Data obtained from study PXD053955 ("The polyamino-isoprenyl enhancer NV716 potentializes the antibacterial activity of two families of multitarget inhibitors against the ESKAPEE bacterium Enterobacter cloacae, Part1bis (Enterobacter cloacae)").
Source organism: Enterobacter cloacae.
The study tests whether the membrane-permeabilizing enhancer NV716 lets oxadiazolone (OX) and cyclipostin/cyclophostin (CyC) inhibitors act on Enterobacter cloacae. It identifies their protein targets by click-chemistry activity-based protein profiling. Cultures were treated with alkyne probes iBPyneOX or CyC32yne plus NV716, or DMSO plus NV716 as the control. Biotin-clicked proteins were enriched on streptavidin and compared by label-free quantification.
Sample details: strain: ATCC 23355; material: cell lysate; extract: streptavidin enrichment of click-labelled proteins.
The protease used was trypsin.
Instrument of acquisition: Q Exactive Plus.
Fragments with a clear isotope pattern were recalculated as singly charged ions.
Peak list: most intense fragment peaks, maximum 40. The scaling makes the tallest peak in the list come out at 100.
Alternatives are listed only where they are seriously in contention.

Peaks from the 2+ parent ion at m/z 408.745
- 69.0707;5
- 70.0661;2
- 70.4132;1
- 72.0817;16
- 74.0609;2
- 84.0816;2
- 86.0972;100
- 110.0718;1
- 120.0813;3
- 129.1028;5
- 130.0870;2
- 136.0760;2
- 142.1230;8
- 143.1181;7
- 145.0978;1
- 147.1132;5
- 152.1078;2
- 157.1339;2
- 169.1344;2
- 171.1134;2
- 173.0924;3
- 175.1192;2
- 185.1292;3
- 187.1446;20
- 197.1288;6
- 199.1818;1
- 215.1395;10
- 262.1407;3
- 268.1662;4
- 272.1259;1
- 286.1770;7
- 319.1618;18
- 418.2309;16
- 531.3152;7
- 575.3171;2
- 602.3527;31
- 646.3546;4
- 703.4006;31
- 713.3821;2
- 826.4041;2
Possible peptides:
* ITALVGDK (prob. 99%)
Modifications: none; Elemental formula: C36H65N9O12; Monoisotopic mass: 815.4753 Da; Matched intensity: 86%; Observed mass: 815.475 Da; Residues whose order the peaks leave open: none
Marked peaks:
- 69.0707;5 <unassigned>
- 70.0661;2 <unassigned>
- 70.4132;1 <unassigned>
- 72.0817;16 <immonium V>
- 74.0609;2 <immonium T>
- 84.0816;2 <immonium K-NH3>
- 86.0972;100 <immonium L/I>
- 110.0718;1 <unassigned>
- 120.0813;3 <unassigned>
- 129.1028;5 <y1-H2O>
- 130.0870;2 <y1-NH3>
- 136.0760;2 <unassigned>
- 142.1230;8 <unassigned>
- 143.1181;7 <unassigned>
- 145.0978;1 <internal TA-CO>
- 147.1132;5 <y1>
- 152.1078;2 <unassigned>
- 157.1339;2 <internal AL-CO>
- 169.1344;2 <unassigned>
- 171.1134;2 <unassigned>
- 173.0924;3 <internal TA>
- 175.1192;2 <unassigned>
- 185.1292;3 <internal AL>
- 187.1446;20 <a2>
- 197.1288;6 <b2-H2O>
- 199.1818;1 <unassigned>
- 215.1395;10 <b2>
- 262.1407;3 <y2>
- 268.1662;4 <b3-H2O>
- 272.1259;1 <internal VGD>
- 286.1770;7 <b3>
- 319.1618;18 <y3>
- 418.2309;16 <y4>
- 531.3152;7 <y5>
- 575.3171;2 <unassigned>
- 602.3527;31 <y6>
- 646.3546;4 <unassigned>
- 703.4006;31 <y7>
- 713.3821;2 <unassigned>
- 826.4041;2 <unassigned>